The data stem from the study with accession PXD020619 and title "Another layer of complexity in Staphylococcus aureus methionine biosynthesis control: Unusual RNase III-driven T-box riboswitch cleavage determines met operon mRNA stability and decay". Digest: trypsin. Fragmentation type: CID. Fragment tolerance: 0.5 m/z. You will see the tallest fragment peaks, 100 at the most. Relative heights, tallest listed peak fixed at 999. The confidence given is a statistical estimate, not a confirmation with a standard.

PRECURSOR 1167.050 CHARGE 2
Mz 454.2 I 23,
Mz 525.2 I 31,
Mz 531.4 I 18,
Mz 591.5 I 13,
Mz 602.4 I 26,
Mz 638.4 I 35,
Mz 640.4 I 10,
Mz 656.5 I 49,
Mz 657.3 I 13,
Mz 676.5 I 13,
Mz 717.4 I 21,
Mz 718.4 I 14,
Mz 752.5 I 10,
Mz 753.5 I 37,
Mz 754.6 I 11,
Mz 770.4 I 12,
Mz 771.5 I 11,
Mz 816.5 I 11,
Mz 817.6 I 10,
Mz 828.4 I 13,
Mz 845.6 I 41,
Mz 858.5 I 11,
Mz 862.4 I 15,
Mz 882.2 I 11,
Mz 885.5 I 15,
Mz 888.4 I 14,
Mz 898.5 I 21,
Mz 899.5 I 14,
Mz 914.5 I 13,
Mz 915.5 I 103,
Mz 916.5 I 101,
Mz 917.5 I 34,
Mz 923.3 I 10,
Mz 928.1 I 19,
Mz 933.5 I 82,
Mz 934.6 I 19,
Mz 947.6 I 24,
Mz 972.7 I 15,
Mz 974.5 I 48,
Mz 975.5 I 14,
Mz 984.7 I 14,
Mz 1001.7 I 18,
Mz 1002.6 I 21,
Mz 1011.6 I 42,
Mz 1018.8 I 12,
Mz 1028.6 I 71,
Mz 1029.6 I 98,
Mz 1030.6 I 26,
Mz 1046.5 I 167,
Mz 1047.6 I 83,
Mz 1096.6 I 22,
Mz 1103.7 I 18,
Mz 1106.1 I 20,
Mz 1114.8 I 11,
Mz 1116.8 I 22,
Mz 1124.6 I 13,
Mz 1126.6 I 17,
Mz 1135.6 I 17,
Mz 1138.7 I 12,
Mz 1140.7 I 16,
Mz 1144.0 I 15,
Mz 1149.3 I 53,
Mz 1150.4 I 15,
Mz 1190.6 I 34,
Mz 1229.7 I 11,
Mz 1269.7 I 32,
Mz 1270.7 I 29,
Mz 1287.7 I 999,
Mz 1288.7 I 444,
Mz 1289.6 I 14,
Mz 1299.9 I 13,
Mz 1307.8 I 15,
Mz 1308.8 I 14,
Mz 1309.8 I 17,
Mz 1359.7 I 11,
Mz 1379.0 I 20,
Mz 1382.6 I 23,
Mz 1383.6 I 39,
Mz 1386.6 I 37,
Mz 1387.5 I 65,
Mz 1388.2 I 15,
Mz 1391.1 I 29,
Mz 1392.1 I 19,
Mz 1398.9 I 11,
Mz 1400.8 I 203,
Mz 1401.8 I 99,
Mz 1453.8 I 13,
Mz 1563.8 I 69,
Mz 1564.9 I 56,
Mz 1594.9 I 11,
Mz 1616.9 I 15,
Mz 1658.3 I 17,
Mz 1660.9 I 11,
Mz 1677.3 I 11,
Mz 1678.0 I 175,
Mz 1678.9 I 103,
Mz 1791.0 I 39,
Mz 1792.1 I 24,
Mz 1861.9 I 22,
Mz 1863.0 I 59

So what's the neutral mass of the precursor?
Using (m/z − 1.00728) × 2, the mass is 2332.085 Da.

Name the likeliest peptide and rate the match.
  EGADVAINYLPSEEQDAQEVR - almost certain, 99%

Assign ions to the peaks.
454.2 -> b5-H2O, 602.4 -> y5, 638.4 -> b7-H2O, 656.5 -> b7, 657.3 -> b7 isotope, 717.4 -> y6, 753.5 -> b8-NH3, 754.6 -> b8-NH3 isotope, 845.6 -> y7, 915.5 -> b9-H2O, 933.5 -> b9, 934.6 -> b9 isotope, 974.5 -> y8, 975.5 -> y8 isotope, 1028.6 -> b10-H2O, 1029.6 -> b10-NH3, 1030.6 -> b10-NH3 isotope, 1046.5 -> b10, 1047.6 -> b10 isotope, 1190.6 -> y10, 1269.7 -> y11-H2O, 1287.7 -> y11, 1288.7 -> y11 isotope, 1400.8 -> y12, 1401.8 -> y12 isotope, 1563.8 -> y13, 1564.9 -> y13 isotope, 1678.0 -> y14, 1678.9 -> y14 isotope, 1791.0 -> y15, 1792.1 -> y15 isotope, 1861.9 -> y16